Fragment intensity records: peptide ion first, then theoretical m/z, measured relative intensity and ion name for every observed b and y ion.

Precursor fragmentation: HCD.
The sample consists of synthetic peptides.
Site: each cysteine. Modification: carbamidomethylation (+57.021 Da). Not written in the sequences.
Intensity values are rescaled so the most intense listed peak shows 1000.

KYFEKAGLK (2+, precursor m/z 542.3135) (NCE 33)
792.461	1000 [y7]
955.525	838 [y8]
388.255	294 [y4]
645.393	279 [y6]
516.350	265 [y5]
147.113	235 [y1]
317.218	132 [y3]
937.514	118 [b8]
292.166	103 [b2]
478.266	73 [y8 2+]
568.277	59 [b4]
260.197	44 [y2]
396.734	29 [y7 2+]
439.234	29 [b3]
767.409	29 [b6]
824.430	29 [b7]

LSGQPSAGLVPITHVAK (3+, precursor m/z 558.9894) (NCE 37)
765.462	1000 [y7]
555.325	290 [y5]
383.235	270 [y7 2+]
201.123	250 [b2]
698.347	240 [b8]
454.277	150 [y4]
811.431	140 [b9]
668.409	110 [y6]
864.530	110 [y8]
147.113	90 [y1]
386.203	90 [b4]
317.218	70 [y3]
218.150	60 [y2]
1034.636	60 [y10]
258.145	50 [b3]
1105.673	50 [y11]
645.382	40 [y13 2+]
1192.705	30 [y12]
1289.758	30 [y13]
483.256	20 [b5]
570.288	20 [b6]
641.325	20 [b7]
977.614	20 [y9]
910.499	10 [b10]

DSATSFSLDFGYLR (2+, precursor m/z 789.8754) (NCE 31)
970.499	1000 [y8]
1204.600	650 [y10]
1117.568	600 [y9]
655.356	560 [y5]
770.383	450 [y6]
883.467	340 [y7]
1305.647	230 [y11]
508.288	190 [y4]
203.066	130 [b2]
375.151	130 [b4]
274.103	120 [b3]
175.119	110 [y1]
288.203	70 [y2]
451.266	50 [y3]
462.183	30 [b5]
1376.684	30 [y12]
609.251	20 [b6]
696.284	10 [b7]

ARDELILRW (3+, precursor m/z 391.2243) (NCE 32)
472.215	1000 [b4]
474.282	930 [y3]
585.299	510 [b5]
587.366	390 [y4]
343.172	220 [b3]
361.198	150 [y2]
228.146	50 [b2]
205.097	30 [y1]
698.383	30 [b6]
236.611	20 [b4 2+]
700.450	20 [y5]

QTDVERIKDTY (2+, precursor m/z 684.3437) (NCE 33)
1138.574	1000 [y9]
182.081	626 [y1]
924.479	505 [y7]
1239.622	434 [y10]
842.437	394 [b7]
526.251	364 [y4]
283.129	354 [y2]
1023.547	354 [y8]
970.532	273 [b8]
593.807	242 [b10 2+]
1085.559	202 [b9]
230.114	182 [b2]
795.436	162 [y6]
512.277	121 [y8 2+]
569.791	101 [y9 2+]
543.283	81 [b9 2+]

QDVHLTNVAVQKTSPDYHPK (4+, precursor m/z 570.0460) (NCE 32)
685.857	1000 [y12 2+]
244.166	827 [y2]
756.367	654 [y6]
944.447	654 [y8]
650.338	596 [y11 2+]
843.400	461 [y7]
544.288	385 [y4]
808.395	308 [b7]
1072.542	289 [y9]
536.775	269 [y9 2+]
659.315	269 [y5]
378.687	231 [y6 2+]
600.804	231 [y10 2+]
404.701	212 [b7 2+]
330.161	192 [y5 2+]
147.113	173 [y1]
735.391	173 [y13 2+]
454.235	154 [b8 2+]
593.304	154 [b5]
842.936	135 [y15 2+]
480.220	115 [b4]
381.224	96 [y3]
907.463	96 [b8]
244.093	77 [b2]
272.648	77 [y4 2+]
433.895	77 [y11 3+]
694.352	77 [b6]
717.039	77 [y19 3+]
422.203	58 [y7 2+]
645.674	58 [y17 3+]
899.478	58 [y16 2+]
978.500	58 [b9]
1200.601	58 [y10]
297.156	38 [b5 2+]
678.697	38 [y18 3+]
343.161	19 [b3]
457.574	19 [y12 3+]
472.727	19 [y8 2+]

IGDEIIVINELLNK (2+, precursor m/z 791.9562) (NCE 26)
1055.646	1000 [y9]
942.562	600 [y8]
415.182	450 [b4]
843.493	450 [y7]
528.266	400 [b5]
730.409	320 [y6]
1168.730	180 [y10]
286.140	160 [b3]
641.350	160 [b6]
740.419	160 [b7]
374.240	110 [y3]
261.156	100 [y2]
487.324	70 [y4]

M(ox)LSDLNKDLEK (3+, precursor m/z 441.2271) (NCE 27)
531.277	1000 [y9 2+]
504.266	380 [y4]
430.248	360 [y7 2+]
587.819	310 [y10 2+]
147.113	300 [y1]
373.706	240 [y6 2+]
389.239	200 [y3]
632.361	150 [y5]
746.404	150 [y6]
487.761	130 [y8 2+]
276.155	90 [y2]
316.684	90 [y5 2+]
261.127	80 [b2]
463.186	60 [b4]
859.488	50 [y7]
467.221	40 [b8 2+]
933.435	30 [b8]
974.515	20 [y8]

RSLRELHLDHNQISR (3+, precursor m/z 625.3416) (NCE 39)
560.815	1000 [b9 2+]
754.395	886 [y6]
175.119	468 [y1]
617.337	354 [y5]
869.422	316 [y7]
503.294	253 [y4]
446.759	165 [b7 2+]
686.366	165 [b11 2+]
982.506	165 [y8]
321.688	152 [b5 2+]
629.344	139 [b10 2+]
377.701	127 [y6 2+]
262.151	114 [y2]
257.166	101 [b4 2+]
375.235	89 [y3]
750.395	76 [b12 2+]
859.458	76 [y14 2+]
357.224	63 [b3]
560.286	63 [y9 2+]
1119.565	63 [y9]
491.757	51 [y8 2+]
244.140	38 [b2]
435.215	38 [y7 2+]
616.828	38 [y10 2+]
1232.649	25 [y10]
513.326	13 [b4]
642.368	13 [b5]
681.350	13 [y11 2+]
815.942	13 [y13 2+]
1005.595	13 [b8]
1361.692	13 [y11]

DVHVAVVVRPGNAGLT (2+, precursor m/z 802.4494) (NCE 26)
352.162	1000 [b3]
451.230	690 [b4]
1153.669	680 [y12]
695.402	500 [y14 2+]
522.267	470 [b5]
983.563	360 [y10]
621.336	330 [b6]
1082.632	320 [y11]
629.325	290 [y7]
742.920	260 [b15 2+]
785.426	250 [y8]
884.495	240 [y9]
975.573	220 [b9]
1252.737	210 [y13]
720.404	190 [b7]
819.472	120 [b8]
686.378	90 [b14 2+]
744.936	80 [y15 2+]
622.349	60 [b12 2+]
657.867	50 [b13 2+]

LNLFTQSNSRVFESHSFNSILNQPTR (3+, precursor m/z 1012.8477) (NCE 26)
1275.128	1000 [y22 2+]
228.134	879 [b2]
1276.664	879 [y11]
1189.632	667 [y10]
1348.662	667 [y23 2+]
341.218	576 [b3]
924.455	545 [b16 2+]
1042.564	515 [y9]
1224.604	455 [y21 2+]
175.119	364 [y1]
728.405	364 [y6]
750.881	364 [y13 2+]
1160.575	333 [y20 2+]
373.219	273 [y3]
707.365	273 [y12 2+]
1405.204	273 [y24 2+]
880.939	242 [b15 2+]
928.521	242 [y8]
1098.527	242 [b19 2+]
841.489	212 [y7]
997.990	212 [b17 2+]
615.321	182 [y5]
1055.011	182 [b18 2+]
1161.601	182 [b10]
1623.812	182 [b14]
1500.755	151 [y13]
1536.781	151 [b13]
501.278	121 [y4]
1211.611	121 [b21 2+]
1260.670	121 [b11]

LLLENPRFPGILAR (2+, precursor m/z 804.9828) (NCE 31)
175.119	1000 [y1]
570.835	860 [y10 2+]
227.175	630 [b2]
626.398	510 [y6]
513.814	470 [y9 2+]
1434.847	400 [b13]
773.467	280 [y7]
340.259	220 [b3]
836.499	160 [b7]
469.302	140 [b4]
691.899	120 [y12 2+]
983.567	110 [b8]
1363.810	110 [b12]
1137.641	100 [b10]
359.240	90 [y3]
246.156	80 [y2]
569.324	80 [b10 2+]
635.357	80 [y11 2+]
583.345	60 [b5]
748.441	60 [y13 2+]
529.346	50 [y5]
682.408	50 [b12 2+]
625.866	30 [b11 2+]

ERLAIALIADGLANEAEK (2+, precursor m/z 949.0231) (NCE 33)
1066.625	1000 [b10]
767.477	710 [b7]
347.193	680 [y3]
147.113	640 [y1]
880.561	620 [b8]
831.421	530 [y8]
1123.647	510 [b11]
276.155	430 [y2]
590.278	380 [y5]
654.393	360 [b6]
476.235	300 [y4]
661.315	300 [y6]
1307.768	300 [b13]
951.599	290 [b9]
1236.731	290 [b12]
583.356	280 [b5]
1498.811	280 [y15]
1550.854	280 [b15]
562.327	240 [b11 2+]
1130.569	240 [y11]
1017.485	230 [y10]
775.930	190 [b15 2+]
946.448	190 [y9]
884.502	180 [y17 2+]
286.151	160 [b2]
1621.891	160 [b16]
470.272	150 [b4]
1421.811	140 [b14]
1750.933	140 [b17]
1314.690	90 [y13]
533.816	80 [b10 2+]
618.869	60 [b12 2+]
1243.653	60 [y12]
399.235	50 [b3]
1427.774	50 [y14]
476.303	40 [b9 2+]
774.399	40 [y7]

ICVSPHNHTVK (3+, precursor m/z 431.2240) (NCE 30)
416.725	1000 [y7 2+]
589.790	970 [y10 2+]
460.241	580 [y8 2+]
832.442	580 [y7]
919.474	500 [y8]
147.113	460 [y1]
368.198	440 [y6 2+]
509.775	350 [y9 2+]
274.122	310 [b2]
598.331	290 [y5]
735.390	270 [y6]
246.181	160 [y2]
347.229	130 [y3]
484.288	130 [y4]
373.190	60 [b3]
473.222	30 [b8 2+]
523.745	20 [b9 2+]
1018.543	20 [y9]